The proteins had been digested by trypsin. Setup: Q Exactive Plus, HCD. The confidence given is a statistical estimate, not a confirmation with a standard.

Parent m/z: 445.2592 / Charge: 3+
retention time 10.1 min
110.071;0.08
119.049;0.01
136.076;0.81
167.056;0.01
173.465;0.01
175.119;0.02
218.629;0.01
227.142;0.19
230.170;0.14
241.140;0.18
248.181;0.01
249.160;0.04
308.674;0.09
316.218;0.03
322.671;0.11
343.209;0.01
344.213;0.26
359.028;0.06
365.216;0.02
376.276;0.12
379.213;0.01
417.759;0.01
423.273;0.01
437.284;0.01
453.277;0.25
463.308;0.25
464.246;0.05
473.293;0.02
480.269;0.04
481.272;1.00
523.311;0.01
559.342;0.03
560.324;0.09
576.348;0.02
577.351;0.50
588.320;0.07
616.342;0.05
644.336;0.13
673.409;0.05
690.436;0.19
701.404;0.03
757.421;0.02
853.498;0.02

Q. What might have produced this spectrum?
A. (tmt)-NHYLNSK(tmt)
Estimated confidence: confident, 99%

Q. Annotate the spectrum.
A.
immonium H: 110.071
immonium Y: 136.076
whole tag: 230.170
b2 2+: 241.140
a1: 316.218
b3 2+: 322.671
b1: 344.213
y1: 376.276
b4 2+: 379.213
a2: 453.277
y2: 463.308
b2-NH3: 464.246
b2: 481.272
y3-H2O: 559.342
y3-NH3: 560.324
y3: 577.351
a3: 616.342
b3: 644.336
y4-NH3: 673.409
y4: 690.436
b4: 757.421
y5: 853.498

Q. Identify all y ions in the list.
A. y1, y2, y3, y4 and y5.

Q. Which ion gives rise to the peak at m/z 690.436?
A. The ion y4 accounts for m/z 690.436: the last 4 residues (LNSK), charge 1+.